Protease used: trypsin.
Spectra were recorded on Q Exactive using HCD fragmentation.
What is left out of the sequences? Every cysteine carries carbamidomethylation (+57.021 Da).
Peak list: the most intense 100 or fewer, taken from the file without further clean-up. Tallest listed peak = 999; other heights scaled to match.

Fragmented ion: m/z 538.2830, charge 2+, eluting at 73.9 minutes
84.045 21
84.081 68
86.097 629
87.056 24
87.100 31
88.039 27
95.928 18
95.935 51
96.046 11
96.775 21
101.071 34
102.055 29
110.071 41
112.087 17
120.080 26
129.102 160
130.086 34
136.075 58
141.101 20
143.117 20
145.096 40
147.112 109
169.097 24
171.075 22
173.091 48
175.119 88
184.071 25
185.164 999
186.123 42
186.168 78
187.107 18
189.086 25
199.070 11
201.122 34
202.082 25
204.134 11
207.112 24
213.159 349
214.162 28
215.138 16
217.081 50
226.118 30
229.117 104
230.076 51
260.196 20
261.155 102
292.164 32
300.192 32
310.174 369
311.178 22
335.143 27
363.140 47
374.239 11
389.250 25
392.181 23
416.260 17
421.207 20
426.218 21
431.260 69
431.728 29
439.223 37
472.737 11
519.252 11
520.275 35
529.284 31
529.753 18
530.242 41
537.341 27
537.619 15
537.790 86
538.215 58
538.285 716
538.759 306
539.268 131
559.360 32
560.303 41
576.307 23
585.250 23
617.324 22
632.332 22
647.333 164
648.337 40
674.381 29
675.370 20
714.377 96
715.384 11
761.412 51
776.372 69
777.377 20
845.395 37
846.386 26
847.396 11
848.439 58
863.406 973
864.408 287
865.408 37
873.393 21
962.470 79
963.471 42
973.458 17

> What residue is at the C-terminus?
Lysine (K).

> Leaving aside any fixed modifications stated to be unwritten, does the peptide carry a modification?
No modifications to list.

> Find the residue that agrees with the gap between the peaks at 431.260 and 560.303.
Spacing 129.043 -> glutamate (E), residue mass 129.043.

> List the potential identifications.
LVSESEGLNK
Confidence: 0.99
Competing matches: none

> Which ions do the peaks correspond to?
a(2): 185.164
y(8): 863.406
precursor^2: 538.285
imm L/I: 86.097
b(2): 213.159
y(8) 13C: 864.408
y(6): 647.333
y(1)-H2O: 129.102
y(1): 147.112
y(2): 261.155
y(9): 962.470
a(2) 13C: 186.168
y(7): 776.372
y(4): 431.260
imm K-NH3: 84.081
int SE: 217.081
y(9) 13C: 963.471
y(5): 560.303
y(6) 13C: 648.337
y(8) 13C2: 865.408
y(8)-H2O: 845.395
y(1)-NH3: 130.086
b(3): 300.192
imm L/I 13C: 87.100
imm E: 102.055
b(2) 13C: 214.162
y(8)-NH3: 846.386
int SE-CO: 189.086
int VS-H2O: 169.097
imm N: 87.056
imm E-H2O: 84.045
y(7) 13C: 777.377
int VS: 187.107
y(3): 374.239
y(9)-H2O^2: 472.737
y(8)-NH3 13C: 847.396
int SE-H2O: 199.070